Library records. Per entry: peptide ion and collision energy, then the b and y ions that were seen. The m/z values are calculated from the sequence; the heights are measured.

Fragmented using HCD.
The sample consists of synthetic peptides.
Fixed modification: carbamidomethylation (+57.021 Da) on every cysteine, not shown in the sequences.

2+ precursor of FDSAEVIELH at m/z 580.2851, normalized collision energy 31
156.077, 1000 [y1]
263.103, 890 [b2]
269.161, 450 [y2]
350.135, 290 [b3]
398.203, 390 [y3]
421.172, 40 [b4]
511.287, 510 [y4]
550.214, 70 [b5]
610.356, 440 [y5]
649.283, 30 [b6]
739.398, 440 [y6]
810.436, 210 [y7]
897.468, 520 [y8]
1012.495, 220 [y9]

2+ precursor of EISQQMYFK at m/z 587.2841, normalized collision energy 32
147.113, 320 [y1]
243.134, 130 [b2]
294.181, 420 [y2]
422.705, 30 [y6^2]
457.245, 400 [y3]
466.221, 40 [y7^2]
588.285, 330 [y4]
716.344, 380 [y5]
844.402, 130 [y6]
931.434, 1000 [y7]
1044.518, 20 [y8]

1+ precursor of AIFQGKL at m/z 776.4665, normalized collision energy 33
185.128, 780 [b2]
260.197, 540 [y2]
317.218, 1000 [y3]
332.197, 610 [b3]
445.277, 530 [y4]
460.255, 160 [b4]
517.277, 290 [b5]
592.345, 980 [y5]
645.372, 130 [b6]
705.429, 70 [y6]

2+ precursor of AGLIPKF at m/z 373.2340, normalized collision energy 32
129.066, 120 [b2]
166.086, 70 [y1]
242.150, 180 [b3]
294.181, 330 [y2]
391.234, 1000 [y3]
504.318, 170 [y4]
674.424, 40 [y6]

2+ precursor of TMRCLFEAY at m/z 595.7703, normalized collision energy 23
182.081, 730 [y1]
233.095, 30 [b2]
253.118, 670 [y2]
331.659, 10 [b5^2]
382.161, 100 [y3]
389.197, 40 [b3]
405.193, 70 [b6^2]
469.715, 420 [b7^2]
505.233, 920 [b8^2]
529.229, 80 [y4]
549.227, 20 [b4]
662.311, 240 [b5]
809.380, 430 [b6]
938.422, 1000 [b7]
958.445, 90 [y7]
1009.459, 780 [b8]

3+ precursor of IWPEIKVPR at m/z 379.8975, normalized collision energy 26
175.119, 20 [y1]
272.172, 220 [y2]
300.171, 80 [b2]
306.713, 50 [y5^2]
371.240, 130 [y3]
419.761, 1000 [y7^2]
499.335, 160 [y4]
512.801, 210 [y8^2]
612.419, 220 [y5]
741.462, 100 [y6]
838.515, 40 [y7]

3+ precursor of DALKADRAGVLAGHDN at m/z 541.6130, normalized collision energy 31
187.071, 463 [b2]
300.155, 185 [b3]
391.693, 1000 [y8^2]
421.230, 130 [b8^2]
428.250, 74 [b4]
499.287, 204 [b5]
505.262, 241 [y10^2]
562.776, 278 [y11^2]
614.314, 130 [b6]
662.342, 759 [y13^2]
718.884, 111 [y14^2]
725.358, 37 [y7]
782.379, 759 [y8]
841.453, 926 [b8]
1009.517, 37 [y10]
1124.544, 19 [y11]
1195.581, 19 [y12]

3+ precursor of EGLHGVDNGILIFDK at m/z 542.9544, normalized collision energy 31
147.113, 100 [y1]
261.650, 20 [y4^2]
262.140, 250 [y2]
318.192, 60 [y5^2]
409.208, 630 [y3]
411.691, 20 [b8^2]
437.214, 40 [b4]
440.201, 70 [b9^2]
494.236, 30 [b5]
522.292, 460 [y4]
593.304, 50 [b6]
635.376, 1000 [y5]
708.331, 60 [b7]
748.460, 60 [y6]
805.482, 50 [y7]
822.374, 30 [b8]
879.396, 640 [b9]
992.480, 110 [b10]
1105.564, 20 [b11]

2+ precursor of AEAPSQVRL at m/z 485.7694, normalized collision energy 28
132.102, 50 [y1]
201.087, 680 [b2]
272.124, 170 [b3]
288.203, 40 [y2]
301.685, 10 [y5^2]
350.211, 920 [y6^2]
385.730, 460 [y7^2]
387.271, 40 [y3]
515.330, 60 [y4]
602.362, 220 [y5]
699.415, 1000 [y6]
770.452, 490 [y7]
839.437, 30 [b8]

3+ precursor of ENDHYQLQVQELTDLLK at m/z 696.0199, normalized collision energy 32
147.113, 260 [y1]
260.197, 210 [y2]
351.723, 30 [y6^2]
373.281, 250 [y3]
394.154, 130 [b6^2]
450.696, 250 [b7^2]
480.274, 80 [y8^2]
488.308, 230 [y4]
496.179, 220 [b4]
514.725, 350 [b8^2]
564.259, 120 [b9^2]
589.356, 580 [y5]
659.242, 350 [b5]
692.810, 40 [b11^2]
702.440, 700 [y6]
787.301, 1000 [b6]
831.482, 910 [y7]
959.541, 670 [y8]
1028.443, 780 [b8]
1058.609, 530 [y9]
1127.512, 190 [b9]
1186.668, 70 [y10]
1384.613, 40 [b11]

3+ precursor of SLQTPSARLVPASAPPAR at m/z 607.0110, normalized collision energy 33
175.119, 60 [y1]
201.123, 130 [b2]
220.634, 30 [y4^2]
329.182, 70 [b3]
343.209, 30 [y3]
383.714, 90 [y8^2]
430.230, 40 [b4]
440.262, 190 [y4]
511.299, 40 [y5]
598.331, 180 [y6]
646.875, 20 [y13^2]
669.368, 120 [y7]
695.402, 1000 [y14^2]
745.926, 470 [y15^2]
766.421, 550 [y8]
809.955, 420 [y16^2]
841.453, 30 [b8]
865.489, 20 [y9]
954.537, 50 [b9]
978.573, 30 [y10]
1053.605, 100 [b10]